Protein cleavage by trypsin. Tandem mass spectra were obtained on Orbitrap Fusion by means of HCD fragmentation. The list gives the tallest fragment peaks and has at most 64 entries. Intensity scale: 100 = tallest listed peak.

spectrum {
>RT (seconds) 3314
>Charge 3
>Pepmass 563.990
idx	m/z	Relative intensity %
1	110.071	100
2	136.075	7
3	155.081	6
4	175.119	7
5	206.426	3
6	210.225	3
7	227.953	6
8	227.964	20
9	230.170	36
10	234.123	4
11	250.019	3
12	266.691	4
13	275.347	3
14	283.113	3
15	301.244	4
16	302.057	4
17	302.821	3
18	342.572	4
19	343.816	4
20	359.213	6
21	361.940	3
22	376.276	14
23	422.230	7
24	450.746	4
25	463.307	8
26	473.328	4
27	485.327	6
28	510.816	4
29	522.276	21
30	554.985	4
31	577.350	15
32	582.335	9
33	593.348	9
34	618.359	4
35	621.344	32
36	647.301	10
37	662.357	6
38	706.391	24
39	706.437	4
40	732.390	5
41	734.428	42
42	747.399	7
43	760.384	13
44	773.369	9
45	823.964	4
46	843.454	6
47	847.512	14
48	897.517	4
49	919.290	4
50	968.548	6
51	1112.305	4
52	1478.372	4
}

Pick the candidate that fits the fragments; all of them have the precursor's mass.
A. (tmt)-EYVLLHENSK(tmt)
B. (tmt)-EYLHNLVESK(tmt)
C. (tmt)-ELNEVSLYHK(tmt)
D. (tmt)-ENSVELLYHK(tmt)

Which one? A, (tmt)-EYVLLHENSK(tmt). Matching b and y ions: 11 for A, 4 for B, 2 for C and 2 for D.

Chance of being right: 99%
Peak assignments: 110.071 imm(H), 136.075 imm(Y), 230.170 intact tag, 359.213 b1, 376.276 y1, 422.230 y5(2+), 463.307 y2, 522.276 b2, 577.350 y3, 593.348 a3, 621.344 b3, 706.391 y4, 706.437 a4, 734.428 b4, 843.454 y5, 847.512 b5